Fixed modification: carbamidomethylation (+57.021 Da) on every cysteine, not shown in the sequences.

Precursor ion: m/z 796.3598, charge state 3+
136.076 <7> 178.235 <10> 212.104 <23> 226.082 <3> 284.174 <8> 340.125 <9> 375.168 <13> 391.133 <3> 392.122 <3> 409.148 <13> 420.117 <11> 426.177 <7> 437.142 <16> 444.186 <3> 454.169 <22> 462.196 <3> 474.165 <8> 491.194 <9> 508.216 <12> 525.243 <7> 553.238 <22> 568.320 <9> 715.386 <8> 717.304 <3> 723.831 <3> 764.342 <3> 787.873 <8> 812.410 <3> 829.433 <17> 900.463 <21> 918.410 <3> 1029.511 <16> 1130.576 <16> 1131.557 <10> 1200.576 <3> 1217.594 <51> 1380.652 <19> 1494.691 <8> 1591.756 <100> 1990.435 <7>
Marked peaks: imm Y (136.076), int PN (212.104), b2 (226.082), y2 (284.174), b3 (340.125), int PNY (375.168), b4-NH3 (437.142), b4 (454.169), int PNYS (462.196), a5 (525.243), b5 (553.238), y5 (568.320), y6 (715.386), y14-NH3(2+) (787.873), y7-NH3 (812.410), y7 (829.433), y8 (900.463), y9 (1029.511), y11-NH3 (1200.576), y11 (1217.594), y12 (1380.652), y13 (1494.691), y14 (1591.756)
Ranked matches: {"[-17.0265]-QNNNVDGAPNYSTEANFGNLHK": "99%"}
Modifications: cyclisation to pyroglutamate on the N-terminus
Intensity explained: 76%
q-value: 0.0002
Neutral mass: 2386.058 Da
Residues the ladder does not order: Q1-N2, D6-A8, S12-T13, G18-L20, H21-K22

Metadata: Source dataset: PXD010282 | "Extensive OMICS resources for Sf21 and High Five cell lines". Species listed for the study: Spodoptera frugiperda and Trichoplusia ni. Conditions of this sample: strain: High Five; material: cells; extract: tryptic peptides, high pH reversed-phase prefractionated; method: MaxQuant Andromeda peak list, HCD FTMS. Digestion enzyme: trypsin. Charge deconvolution was applied to those fragments whose charge was readable.